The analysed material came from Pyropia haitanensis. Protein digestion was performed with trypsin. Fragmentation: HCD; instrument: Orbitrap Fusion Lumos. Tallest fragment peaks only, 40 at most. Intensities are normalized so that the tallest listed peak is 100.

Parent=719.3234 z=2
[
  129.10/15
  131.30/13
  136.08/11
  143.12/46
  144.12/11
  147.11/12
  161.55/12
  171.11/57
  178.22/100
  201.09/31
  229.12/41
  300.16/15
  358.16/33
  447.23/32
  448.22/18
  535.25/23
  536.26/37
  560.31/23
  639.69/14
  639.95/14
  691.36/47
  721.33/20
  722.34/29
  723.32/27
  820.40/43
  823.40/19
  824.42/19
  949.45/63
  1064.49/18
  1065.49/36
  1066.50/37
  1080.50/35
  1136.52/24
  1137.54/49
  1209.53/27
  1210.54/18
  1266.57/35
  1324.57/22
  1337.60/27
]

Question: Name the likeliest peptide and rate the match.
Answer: IDEMEEMLTGNR - 0.99

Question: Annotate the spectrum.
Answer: 229.12 b2, 358.16 b3, 447.23 y4, 560.31 y5, 691.36 y6, 820.40 y7, 949.45 y8, 1080.50 y9, 1209.53 y10, 1324.57 y11

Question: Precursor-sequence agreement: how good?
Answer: That is an error of +3.3 ppm, since the calculated m/z is 719.3211.

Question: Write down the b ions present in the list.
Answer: b2 and b3.

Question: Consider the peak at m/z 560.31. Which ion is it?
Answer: The identity of the m/z 560.31 peak is y5: the last 5 residues (LTGNR), charge 1+.

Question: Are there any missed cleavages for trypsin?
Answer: Zero.